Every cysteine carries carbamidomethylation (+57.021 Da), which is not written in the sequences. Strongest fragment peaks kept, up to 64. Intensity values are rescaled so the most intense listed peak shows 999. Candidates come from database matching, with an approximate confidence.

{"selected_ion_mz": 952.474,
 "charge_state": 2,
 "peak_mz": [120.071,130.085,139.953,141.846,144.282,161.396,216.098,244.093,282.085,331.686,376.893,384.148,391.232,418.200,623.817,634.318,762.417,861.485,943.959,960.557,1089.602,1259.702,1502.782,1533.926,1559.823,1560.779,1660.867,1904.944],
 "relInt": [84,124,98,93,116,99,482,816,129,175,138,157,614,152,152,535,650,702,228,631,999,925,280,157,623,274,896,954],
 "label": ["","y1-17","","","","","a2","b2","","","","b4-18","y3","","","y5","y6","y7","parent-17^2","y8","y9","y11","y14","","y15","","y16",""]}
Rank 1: NETGGGEGIEVVKNEPFK (near certain, 99%)
Modified residues: none
Chemical formula: C82H130N22O30
Matched intensity: 77%
Bond coverage: 10 of 17
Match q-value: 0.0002
Neutral mass: 1902.933 Da
Order not shown by the fragments: N1-E2, G5-E7, G8-I9, N14-E15, P16-K18

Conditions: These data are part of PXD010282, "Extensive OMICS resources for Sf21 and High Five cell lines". Species in the dataset: Spodoptera frugiperda and Trichoplusia ni. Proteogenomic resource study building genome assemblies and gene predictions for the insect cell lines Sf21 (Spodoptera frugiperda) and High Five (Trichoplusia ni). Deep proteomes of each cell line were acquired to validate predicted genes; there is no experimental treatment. Sample details: strain: High Five; material: cells; extract: tryptic peptides, high pH reversed-phase prefractionated; method: MaxQuant Andromeda peak list, HCD FTMS. The protein sample was treated with trypsin for digestion. These are deconvoluted peaks, so an ion of higher charge, the precursor included, can appear at its 1+ m/z.